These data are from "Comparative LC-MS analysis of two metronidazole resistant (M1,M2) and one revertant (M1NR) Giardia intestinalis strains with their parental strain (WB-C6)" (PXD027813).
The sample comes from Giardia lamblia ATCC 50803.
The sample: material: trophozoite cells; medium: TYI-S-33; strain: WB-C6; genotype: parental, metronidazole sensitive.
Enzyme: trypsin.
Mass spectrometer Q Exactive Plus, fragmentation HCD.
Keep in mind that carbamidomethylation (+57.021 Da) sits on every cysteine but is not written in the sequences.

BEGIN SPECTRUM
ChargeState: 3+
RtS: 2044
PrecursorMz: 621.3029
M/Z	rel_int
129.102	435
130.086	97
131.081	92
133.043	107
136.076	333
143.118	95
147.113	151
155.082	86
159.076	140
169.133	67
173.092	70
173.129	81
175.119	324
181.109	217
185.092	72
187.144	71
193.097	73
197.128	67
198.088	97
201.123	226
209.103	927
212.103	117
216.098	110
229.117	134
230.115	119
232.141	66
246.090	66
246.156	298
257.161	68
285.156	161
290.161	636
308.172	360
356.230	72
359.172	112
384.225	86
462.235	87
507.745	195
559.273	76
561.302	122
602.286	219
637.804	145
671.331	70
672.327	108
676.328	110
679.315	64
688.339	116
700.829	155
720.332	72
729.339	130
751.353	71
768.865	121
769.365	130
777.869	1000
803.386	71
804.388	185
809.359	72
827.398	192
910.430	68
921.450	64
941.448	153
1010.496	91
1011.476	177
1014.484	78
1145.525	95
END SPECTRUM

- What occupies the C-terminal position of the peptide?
  R, that is, arginine.

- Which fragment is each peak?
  {"y(1) +R": 175.119, "y(2) +A": 246.156, "y(4) +SE": 462.235, "y(5) +V": 561.302, "y(6) +D": 676.328, "y(7) +Q": 804.388, "y(8) +H": 941.448, "y(10) +GF": 1145.525, "y(12)++ +PT": 672.327, "y(14)++ +GG": 729.339, "y(15)++ +P": 777.869, "y(16)++ +V": 827.398, "b(2) +HA": 209.103, "b(3) +V": 308.172, "b(10)": 921.450, "b(14)++": 700.829, "y(14)-H2O++": 720.332, "y(15)-H2O++": 768.865, "y(15)-NH3++": 769.365, "b(3)-H2O": 290.161, "a(2)": 181.109, "int TG-CO": 131.081, "int PG": 155.082, "int TG": 159.076, "int VP-CO": 169.133, "int VP": 197.128, "int PGG": 212.103}

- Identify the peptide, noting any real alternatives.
  1) HAVPGGPTGFHQDVSEAR [99%]

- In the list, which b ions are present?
  b2, b3, b10 and b14.